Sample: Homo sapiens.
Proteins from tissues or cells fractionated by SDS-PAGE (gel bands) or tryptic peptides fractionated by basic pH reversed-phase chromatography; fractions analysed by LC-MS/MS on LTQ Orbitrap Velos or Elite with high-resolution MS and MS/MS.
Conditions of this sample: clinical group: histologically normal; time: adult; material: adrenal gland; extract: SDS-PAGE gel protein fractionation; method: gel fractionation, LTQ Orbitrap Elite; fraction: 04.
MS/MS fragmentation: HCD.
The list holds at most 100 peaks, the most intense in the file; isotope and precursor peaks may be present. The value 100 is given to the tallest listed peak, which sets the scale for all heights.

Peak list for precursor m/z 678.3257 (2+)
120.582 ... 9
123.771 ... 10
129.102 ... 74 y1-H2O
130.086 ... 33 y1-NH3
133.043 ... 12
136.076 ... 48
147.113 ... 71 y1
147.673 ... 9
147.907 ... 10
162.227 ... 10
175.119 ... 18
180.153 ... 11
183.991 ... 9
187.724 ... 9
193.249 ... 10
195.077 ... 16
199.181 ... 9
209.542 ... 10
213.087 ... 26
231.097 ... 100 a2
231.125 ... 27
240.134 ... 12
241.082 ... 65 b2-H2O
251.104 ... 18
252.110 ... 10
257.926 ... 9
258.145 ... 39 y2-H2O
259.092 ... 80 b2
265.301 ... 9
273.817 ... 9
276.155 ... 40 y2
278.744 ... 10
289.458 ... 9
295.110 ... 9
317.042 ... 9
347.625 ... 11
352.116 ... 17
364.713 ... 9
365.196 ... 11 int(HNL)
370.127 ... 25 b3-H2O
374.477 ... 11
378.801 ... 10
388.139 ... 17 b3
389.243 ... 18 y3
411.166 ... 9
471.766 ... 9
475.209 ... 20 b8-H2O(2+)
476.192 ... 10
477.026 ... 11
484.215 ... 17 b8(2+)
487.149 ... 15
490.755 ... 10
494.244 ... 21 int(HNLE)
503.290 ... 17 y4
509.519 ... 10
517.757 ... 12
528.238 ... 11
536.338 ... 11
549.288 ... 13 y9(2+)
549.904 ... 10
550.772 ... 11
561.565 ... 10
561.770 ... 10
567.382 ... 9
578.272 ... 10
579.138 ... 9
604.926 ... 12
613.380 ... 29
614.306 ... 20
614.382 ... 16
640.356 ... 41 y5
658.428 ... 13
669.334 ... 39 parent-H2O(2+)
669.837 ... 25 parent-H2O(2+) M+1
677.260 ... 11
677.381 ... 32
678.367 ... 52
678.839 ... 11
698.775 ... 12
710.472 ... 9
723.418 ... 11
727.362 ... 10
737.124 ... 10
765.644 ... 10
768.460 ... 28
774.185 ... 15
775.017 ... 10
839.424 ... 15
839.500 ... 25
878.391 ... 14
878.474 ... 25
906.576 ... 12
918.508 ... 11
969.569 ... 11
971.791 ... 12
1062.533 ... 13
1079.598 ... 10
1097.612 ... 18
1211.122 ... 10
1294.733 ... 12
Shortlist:
1. EEEEAKHNLEK (99%)
PTMs: none
Matched intensity: 41%
Taxon: Homo sapiens
Precursor neutral mass: 1354.637 Da